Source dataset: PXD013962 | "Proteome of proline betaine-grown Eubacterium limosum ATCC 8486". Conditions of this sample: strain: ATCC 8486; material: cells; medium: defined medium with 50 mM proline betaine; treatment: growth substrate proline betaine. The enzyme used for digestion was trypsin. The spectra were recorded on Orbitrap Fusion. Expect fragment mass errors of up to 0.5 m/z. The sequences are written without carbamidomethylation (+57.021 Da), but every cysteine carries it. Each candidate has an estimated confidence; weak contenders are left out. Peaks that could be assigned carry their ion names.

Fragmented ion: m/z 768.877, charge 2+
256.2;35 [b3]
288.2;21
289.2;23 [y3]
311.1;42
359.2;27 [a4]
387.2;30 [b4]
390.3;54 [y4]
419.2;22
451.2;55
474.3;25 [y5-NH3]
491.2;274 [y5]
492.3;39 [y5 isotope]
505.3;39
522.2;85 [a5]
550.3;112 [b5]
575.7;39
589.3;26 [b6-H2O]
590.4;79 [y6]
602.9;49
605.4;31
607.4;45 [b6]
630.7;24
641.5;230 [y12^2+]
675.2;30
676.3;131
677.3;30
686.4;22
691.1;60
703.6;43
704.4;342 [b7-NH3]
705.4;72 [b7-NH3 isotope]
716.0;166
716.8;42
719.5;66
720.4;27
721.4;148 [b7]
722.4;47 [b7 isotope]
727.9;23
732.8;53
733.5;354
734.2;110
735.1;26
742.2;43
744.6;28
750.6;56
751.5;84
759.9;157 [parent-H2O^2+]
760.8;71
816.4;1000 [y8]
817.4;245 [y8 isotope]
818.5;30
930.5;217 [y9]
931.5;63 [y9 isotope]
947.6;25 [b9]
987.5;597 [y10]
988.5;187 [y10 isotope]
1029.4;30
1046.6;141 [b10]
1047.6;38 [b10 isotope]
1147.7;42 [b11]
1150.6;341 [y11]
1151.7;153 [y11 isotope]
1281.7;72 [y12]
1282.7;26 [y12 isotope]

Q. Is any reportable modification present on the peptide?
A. No reportable modification.

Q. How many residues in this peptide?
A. Number of residues: 15.

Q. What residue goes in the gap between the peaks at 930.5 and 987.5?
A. Gap of 57.0 observed, consistent with residue mass 57.0 for glycine (G).

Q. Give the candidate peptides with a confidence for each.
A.
  VGVMYGNPEVTTGGR | 99%

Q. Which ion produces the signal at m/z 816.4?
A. The signal at m/z 816.4 corresponds to y8, namely the last 8 residues (PEVTTGGR), charge 1+.

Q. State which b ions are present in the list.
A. b3, b4, b5, b6, b7, b9, b10 and b11.

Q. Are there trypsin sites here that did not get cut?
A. No missed cleavages.

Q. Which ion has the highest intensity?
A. What appears at m/z 816.4 is y8, namely the last 8 residues (PEVTTGGR), charge 1+.